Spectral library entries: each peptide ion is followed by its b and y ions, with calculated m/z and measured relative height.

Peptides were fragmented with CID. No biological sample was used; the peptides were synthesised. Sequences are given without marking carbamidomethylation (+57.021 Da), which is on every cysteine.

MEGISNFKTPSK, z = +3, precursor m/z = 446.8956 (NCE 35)
147.11 : 4 [y1]
166.10 : 2 [y3 2+]
216.63 : 5 [y4 2+]
234.14 : 6 [y2]
261.09 : 38 [b2]
280.67 : 2 [y5 2+]
318.11 : 8 [b3]
331.20 : 51 [y3]
411.23 : 24 [y7 2+]
431.20 : 43 [b4]
432.25 : 93 [y4]
454.75 : 20 [y8 2+]
504.74 : 7 [b9 2+]
511.29 : 6 [y9 2+]
518.23 : 10 [b5]
539.80 : 100 [y10 2+]
553.27 : 3 [b10 2+]
560.34 : 6 [y5]
596.79 : 7 [b11 2+]
604.32 : 76 [y11 2+]
632.27 : 8 [b6]
707.41 : 4 [y6]
821.45 : 4 [y7]
907.43 : 1 [b8]
908.48 : 8 [y8]

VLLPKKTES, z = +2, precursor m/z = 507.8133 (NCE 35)
213.16 : 37 [b2]
296.67 : 1 [y5 2+]
326.24 : 8 [b3]
336.14 : 3 [y3]
340.25 : 2 [b6 2+]
345.20 : 8 [y6 2+]
401.74 : 55 [y7 2+]
423.30 : 2 [b4]
455.29 : 11 [b8 2+]
458.28 : 16 [y8 2+]
464.24 : 12 [y4]
592.33 : 6 [y5]
679.49 : 3 [b6]
689.38 : 100 [y6]
802.47 : 24 [y7]

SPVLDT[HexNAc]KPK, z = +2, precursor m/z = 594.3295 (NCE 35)
185.09 : 8 [b2]
244.17 : 37 [y2]
284.16 : 49 [b3]
372.26 : 8 [y3]
396.21 : 5 [y5 2+]
397.24 : 53 [b4]
452.75 : 2 [y6 2+]
472.75 : 2 [b7 2+]
502.29 : 27 [y7 2+]
512.27 : 100 [b5]
521.28 : 7 [b8 2+]
550.81 : 47 [y8 2+]
676.39 : 74 [y4]
791.41 : 97 [y5]
816.40 : 3 [b6]
904.50 : 64 [y6]
944.49 : 13 [b7]
1003.57 : 19 [y7]
1041.55 : 7 [b8]